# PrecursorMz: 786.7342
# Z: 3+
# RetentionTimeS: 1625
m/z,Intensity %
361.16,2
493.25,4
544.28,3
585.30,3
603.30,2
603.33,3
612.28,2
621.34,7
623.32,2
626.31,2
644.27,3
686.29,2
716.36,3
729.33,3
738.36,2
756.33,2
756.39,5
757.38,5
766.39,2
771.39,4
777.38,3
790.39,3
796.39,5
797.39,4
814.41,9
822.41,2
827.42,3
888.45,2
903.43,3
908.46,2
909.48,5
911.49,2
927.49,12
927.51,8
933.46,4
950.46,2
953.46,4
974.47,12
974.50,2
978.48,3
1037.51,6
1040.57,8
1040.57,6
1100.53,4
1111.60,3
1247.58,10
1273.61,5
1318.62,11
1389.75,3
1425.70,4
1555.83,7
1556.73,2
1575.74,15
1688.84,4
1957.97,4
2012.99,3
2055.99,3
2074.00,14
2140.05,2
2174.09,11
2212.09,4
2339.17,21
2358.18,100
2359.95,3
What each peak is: y5+ 621.34, y8+ +ESH 974.47, y9++ +I 544.28, y10+ +C(cam) 1247.58, y11+ +A 1318.62, y12++ +I 716.36, y18+ 2074.00, y18++ 1037.51, b5+ 585.30, b7+ +QT 814.41, b8+ +I 927.49, b9+ +I 1040.57, b10+ +A 1111.60, b13++ +C(cam)IE 757.38, b16++ +SHQ 933.46, b17+ +F 2012.99, b19+ +QA 2212.09, y7-H2O+ 827.42, y18-H2O+ 2055.99, b7-H2O+ 796.39, b7-NH3+ 797.39, b8-H2O+ 909.48, prec+ 2358.18
Leading candidate: K(cam)VDGQQTIIAC(cam)IESHQFQAK
Conf.: 35%
Alternative assignments: (cam)-KVDGQQTIIAC(cam)IESHQFQAK, 35%; none of these, 30%
Same sequence; the site is what is uncertain.
Precursor neutral mass: 2357.181 Da

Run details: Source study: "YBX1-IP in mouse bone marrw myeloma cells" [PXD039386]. Source species: Mus musculus. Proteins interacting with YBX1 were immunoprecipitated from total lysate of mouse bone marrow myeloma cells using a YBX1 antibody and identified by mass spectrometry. Digest: trypsin. Instrument: Q Exactive HF (fragmentation by CID).